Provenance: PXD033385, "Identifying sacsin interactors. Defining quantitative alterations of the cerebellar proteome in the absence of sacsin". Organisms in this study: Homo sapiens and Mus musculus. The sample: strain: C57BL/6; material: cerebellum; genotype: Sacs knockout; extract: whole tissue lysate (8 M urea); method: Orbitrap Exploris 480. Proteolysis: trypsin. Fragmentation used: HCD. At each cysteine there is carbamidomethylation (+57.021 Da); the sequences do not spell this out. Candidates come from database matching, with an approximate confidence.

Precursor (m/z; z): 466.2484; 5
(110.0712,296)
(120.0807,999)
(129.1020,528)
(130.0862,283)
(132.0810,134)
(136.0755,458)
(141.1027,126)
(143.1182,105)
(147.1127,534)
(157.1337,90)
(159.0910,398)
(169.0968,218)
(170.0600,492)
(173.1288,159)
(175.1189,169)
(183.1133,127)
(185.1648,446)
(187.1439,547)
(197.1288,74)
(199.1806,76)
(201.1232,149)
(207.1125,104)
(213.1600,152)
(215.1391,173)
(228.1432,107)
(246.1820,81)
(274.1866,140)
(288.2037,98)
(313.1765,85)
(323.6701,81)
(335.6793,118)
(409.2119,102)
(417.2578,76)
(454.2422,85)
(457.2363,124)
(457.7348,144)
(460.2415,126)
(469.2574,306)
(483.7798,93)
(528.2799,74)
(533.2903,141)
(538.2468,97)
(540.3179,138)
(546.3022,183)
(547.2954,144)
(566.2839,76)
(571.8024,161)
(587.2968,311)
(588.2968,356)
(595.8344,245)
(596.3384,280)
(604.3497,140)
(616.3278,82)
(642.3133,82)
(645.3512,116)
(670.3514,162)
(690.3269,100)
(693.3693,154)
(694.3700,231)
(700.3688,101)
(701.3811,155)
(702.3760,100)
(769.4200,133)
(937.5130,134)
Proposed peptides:
  LVTLASHHPADFTPAVHASLDK - fairly high, 90%
Molecular formula: C105H163N29O31
Theoretical neutral mass: 2326.2070 Da
Error: -0.6 ppm
Bond coverage: 7 of 21
Neutral mass: 2326.206 Da
Stretches of unproven order: L1-V2, T3-D11, F12-T13, P14-A15, A18-D21
Fragment annotation: 120.0807 immonium F | 147.1127 y1+ | 129.1020 y1-H2O+ | 185.1648 a2+ | 469.2574 y9++ | 110.0712 immonium H | 130.0862 y1-NH3+ | 670.3514 y6+ | 571.8024 b11++ | 213.1600 b2+ | 533.2903 y5+ | 937.5130 y9+ | 769.4200 y7+ | 335.6793 y6++ | 313.1765 y9+++ | 642.3133 y12-NH3++